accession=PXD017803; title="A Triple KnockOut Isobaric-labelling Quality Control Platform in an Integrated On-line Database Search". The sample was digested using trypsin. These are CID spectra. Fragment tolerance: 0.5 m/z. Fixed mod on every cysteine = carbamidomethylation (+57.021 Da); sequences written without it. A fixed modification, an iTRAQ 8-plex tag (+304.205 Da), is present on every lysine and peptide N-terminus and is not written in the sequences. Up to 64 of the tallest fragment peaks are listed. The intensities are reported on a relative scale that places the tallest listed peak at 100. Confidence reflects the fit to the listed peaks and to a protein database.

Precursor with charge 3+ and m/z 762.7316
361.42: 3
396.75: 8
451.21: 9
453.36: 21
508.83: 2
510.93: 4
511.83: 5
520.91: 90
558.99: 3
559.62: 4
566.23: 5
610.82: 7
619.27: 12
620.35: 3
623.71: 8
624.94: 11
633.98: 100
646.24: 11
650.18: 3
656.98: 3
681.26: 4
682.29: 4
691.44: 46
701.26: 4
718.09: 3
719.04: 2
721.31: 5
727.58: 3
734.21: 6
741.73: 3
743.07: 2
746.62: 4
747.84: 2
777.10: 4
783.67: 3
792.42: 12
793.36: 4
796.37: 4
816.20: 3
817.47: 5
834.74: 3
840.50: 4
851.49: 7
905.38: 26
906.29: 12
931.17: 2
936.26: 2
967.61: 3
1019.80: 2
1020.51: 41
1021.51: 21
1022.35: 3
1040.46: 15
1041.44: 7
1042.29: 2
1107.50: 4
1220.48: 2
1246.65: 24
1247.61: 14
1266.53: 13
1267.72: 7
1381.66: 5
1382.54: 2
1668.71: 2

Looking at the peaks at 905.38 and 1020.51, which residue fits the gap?
The gap amounts to 115.13; the matching residue is aspartate (D) at residue mass 115.03.

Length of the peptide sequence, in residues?
The peptide has 15 residues.

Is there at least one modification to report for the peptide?
No modification to report.

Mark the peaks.
451.21	y1
453.36	b6++
510.93	b7++
520.91	y6++
566.23	y2
623.71	b9++
624.94	y8-H2O++
633.98	y8++
650.18	b3
681.26	y3
691.44	y9++
721.31	b4
792.42	b5
793.36	b5 isotope
796.37	y4
905.38	b6
906.29	b6 isotope
1020.51	b7
1021.51	b7 isotope
1040.46	y6
1041.44	y6 isotope
1246.65	b9
1247.61	b9 isotope
1266.53	y8
1267.72	y8 isotope
1381.66	y9
1382.54	y9 isotope

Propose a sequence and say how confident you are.
ITMAAIDPEPFDDDK
How sure: 99%